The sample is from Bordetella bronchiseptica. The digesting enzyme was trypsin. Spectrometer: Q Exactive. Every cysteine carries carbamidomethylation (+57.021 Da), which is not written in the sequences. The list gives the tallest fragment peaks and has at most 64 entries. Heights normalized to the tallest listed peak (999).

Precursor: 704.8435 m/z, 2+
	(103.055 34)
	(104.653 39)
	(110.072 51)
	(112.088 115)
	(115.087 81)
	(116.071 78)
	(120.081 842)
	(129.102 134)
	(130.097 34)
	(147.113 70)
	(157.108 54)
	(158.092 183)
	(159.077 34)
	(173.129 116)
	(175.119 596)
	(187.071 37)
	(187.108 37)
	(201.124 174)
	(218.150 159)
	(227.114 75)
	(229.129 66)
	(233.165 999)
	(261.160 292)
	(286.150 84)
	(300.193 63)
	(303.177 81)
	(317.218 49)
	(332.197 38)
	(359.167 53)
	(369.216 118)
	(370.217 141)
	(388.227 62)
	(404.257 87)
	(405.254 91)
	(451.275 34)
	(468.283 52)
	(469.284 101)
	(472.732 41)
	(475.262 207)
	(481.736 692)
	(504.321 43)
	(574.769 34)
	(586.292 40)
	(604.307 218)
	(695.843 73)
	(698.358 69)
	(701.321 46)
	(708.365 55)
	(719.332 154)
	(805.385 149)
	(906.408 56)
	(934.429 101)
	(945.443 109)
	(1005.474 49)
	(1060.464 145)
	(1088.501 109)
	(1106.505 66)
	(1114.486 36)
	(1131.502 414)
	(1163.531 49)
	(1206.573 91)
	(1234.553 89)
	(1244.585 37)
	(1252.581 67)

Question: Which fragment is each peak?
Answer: 175.119 y1, 303.177 y3, 475.262 y5, 604.307 y6, 719.332 y7, 481.736 y9^2+, 574.769 y11^2+, 261.160 b2, 332.197 b3, 805.385 b7, 934.429 b8, 1106.505 b10, 1163.531 b11, 157.108 y1-H2O, 158.092 y1-NH3, 229.129 y2-NH3, 286.150 y3-NH3, 586.292 y6-H2O, 701.321 y7-H2O, 945.443 y9-NH3, 472.732 y9-H2O^2+, 1060.464 y10-NH3, 1131.502 y11-NH3, 1244.585 y12-NH3, 1088.501 b10-H2O, 233.165 a2, 695.843 precursor-H2O^2+, 159.077 internal TG, 187.071 internal AD, 359.167 internal DSR, 112.088 imm R-NH3, 120.081 imm F

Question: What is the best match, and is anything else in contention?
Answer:
* FIADSRDEATGAR - 99%

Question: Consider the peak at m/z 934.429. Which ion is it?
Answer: The ion b8 gives the peak at m/z 934.429; it corresponds to the first 8 residues (FIADSRDE), charge 1+.

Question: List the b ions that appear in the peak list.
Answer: b2, b3, b7, b8, b10 and b11.